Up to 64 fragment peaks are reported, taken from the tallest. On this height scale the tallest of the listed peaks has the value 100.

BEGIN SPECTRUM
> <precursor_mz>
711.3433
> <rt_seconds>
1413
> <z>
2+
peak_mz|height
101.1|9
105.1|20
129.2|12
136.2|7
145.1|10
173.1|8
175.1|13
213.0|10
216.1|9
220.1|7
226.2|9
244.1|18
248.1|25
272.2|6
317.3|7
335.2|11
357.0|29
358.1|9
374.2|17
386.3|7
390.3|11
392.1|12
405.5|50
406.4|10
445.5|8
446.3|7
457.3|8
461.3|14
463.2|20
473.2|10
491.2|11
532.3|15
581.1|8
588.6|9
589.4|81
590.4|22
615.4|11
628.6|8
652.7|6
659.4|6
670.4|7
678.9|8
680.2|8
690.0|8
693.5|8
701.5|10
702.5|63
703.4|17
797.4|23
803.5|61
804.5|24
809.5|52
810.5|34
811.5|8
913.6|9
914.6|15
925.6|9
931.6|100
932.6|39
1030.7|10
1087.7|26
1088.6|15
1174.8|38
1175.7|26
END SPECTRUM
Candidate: SC[Carbamidomethyl]SGVQTLGAATNR, very strong, 99%
Monoisotopic mass: 1420.6729 Da; Explained intensity: 53%; Bonds covered: 10 of 13; Protein's organism: Toxoplasma gondii; Neutral mass: 1420.672 Da; Order not fixed by the main ion series: S1-C2, T7-L8, T12-N13
Assignments:
y1: 175.1
a2: 220.1
b2: 248.1
y2-NH3: 272.2
b3-H2O: 317.3
b3: 335.2
b4-H2O: 374.2
y3: 390.3
b4: 392.1
y9-H2O++: 457.3
y4: 461.3
a5: 463.2
b5-H2O: 473.2
b5: 491.2
y5: 532.3
y6: 589.4
y6 13C: 590.4
y8: 803.5
y8 13C: 804.5
y9: 931.6
y9 13C: 932.6
y10: 1030.7
y11: 1087.7
y11 13C: 1088.6
y12: 1174.8
y12 13C: 1175.7

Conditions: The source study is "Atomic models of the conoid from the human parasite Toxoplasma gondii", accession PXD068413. Biological source: Toxoplasma gondii. Protease: trypsin. The spectra were recorded on Orbitrap Eclipse. MS2 resolution: low (0.5 m/z tolerance).